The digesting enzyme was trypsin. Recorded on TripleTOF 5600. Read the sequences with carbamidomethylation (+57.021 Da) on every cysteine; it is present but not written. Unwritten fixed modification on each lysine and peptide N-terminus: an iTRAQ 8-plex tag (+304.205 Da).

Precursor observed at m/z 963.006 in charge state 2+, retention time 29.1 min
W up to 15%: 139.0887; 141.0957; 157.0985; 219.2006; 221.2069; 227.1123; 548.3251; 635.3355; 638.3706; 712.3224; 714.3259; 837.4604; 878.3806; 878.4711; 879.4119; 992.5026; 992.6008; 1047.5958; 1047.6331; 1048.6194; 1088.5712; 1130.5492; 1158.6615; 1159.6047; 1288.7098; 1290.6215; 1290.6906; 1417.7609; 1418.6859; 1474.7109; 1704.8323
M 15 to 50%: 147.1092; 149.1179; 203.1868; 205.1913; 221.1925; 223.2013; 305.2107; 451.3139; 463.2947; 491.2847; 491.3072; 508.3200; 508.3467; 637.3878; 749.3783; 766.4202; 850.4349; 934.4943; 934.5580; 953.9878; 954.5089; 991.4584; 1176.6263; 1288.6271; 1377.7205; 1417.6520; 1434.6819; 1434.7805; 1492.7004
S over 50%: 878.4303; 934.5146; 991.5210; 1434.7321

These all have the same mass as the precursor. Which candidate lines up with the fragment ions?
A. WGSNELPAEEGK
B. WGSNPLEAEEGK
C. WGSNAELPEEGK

A = WGSNELPAEEGK.

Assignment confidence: 99%
Fragment matches:
305.2107,tag ion
451.3139,y1
463.2947,a1
491.2847,b1
491.3072,y2-NH3
508.3467,y2
635.3355,b3
637.3878,y3
749.3783,b4
766.4202,y4
837.4604,y5
850.4349,a5
878.4303,b5
934.5146,y6
954.5089,precursor-NH3 2+
991.5210,b6
1047.5958,y7
1088.5712,b7
1159.6047,b8
1176.6263,y8
1288.6271,b9
1290.6906,y9
1377.7205,y10
1434.7321,y11
1474.7109,b11